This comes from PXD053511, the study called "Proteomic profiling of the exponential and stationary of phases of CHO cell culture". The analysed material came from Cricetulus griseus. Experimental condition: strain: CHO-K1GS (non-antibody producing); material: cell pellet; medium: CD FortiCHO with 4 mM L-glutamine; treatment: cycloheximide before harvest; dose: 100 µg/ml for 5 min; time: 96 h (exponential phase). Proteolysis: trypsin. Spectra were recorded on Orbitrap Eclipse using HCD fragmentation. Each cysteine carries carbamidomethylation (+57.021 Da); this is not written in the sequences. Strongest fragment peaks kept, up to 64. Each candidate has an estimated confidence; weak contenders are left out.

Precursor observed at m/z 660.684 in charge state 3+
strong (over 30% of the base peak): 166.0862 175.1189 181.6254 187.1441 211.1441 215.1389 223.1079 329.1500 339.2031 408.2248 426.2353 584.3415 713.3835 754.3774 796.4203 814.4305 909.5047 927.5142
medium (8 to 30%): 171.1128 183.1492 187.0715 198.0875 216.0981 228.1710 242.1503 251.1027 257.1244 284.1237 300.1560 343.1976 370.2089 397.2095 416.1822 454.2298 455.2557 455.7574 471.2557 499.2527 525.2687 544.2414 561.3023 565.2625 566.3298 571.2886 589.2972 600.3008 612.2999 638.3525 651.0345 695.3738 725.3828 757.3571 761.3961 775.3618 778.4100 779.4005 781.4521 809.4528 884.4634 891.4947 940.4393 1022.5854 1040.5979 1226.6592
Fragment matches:
166.0862,y1
171.1128,int. LG
183.1492,int. PL-CO
187.0715,int. GE
187.1441,a2
198.0875,int. QS-H2O
211.1441,int. PL
215.1389,b2
216.0981,int. QS
223.1079,int. SY-CO
242.1503,int. IQ
251.1027,int. SY
257.1244,int. QQ
284.1237,int. GEP
300.1560,int. LGE
329.1500,y2
339.2031,int. PLQ
343.1976,b3
370.2089,int. IQQ
397.2095,int. LGEP
416.1822,y3
426.2353,int. PLQS
454.2298,b4-NH3
471.2557,b4
499.2527,int. QQLE
544.2414,y4
566.3298,b5-H2O
584.3415,b5
589.2972,int. PLQSY
695.3738,b6-H2O
713.3835,b6
754.3774,y6
796.4203,b7-H2O
814.4305,b7
909.5047,b8-H2O
927.5142,b8
940.4393,y8
1022.5854,b9-H2O
1040.5979,b9
1226.6592,b11
Ranked matches:
- TIQQLETLLGEPLQSYF: confident, 99%
PTMs: none
Molecular formula: C91H142N20O29
Calculated mass: 1979.0252 Da
Explained intensity: 74%
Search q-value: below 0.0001
Neutral mass: 1979.030 Da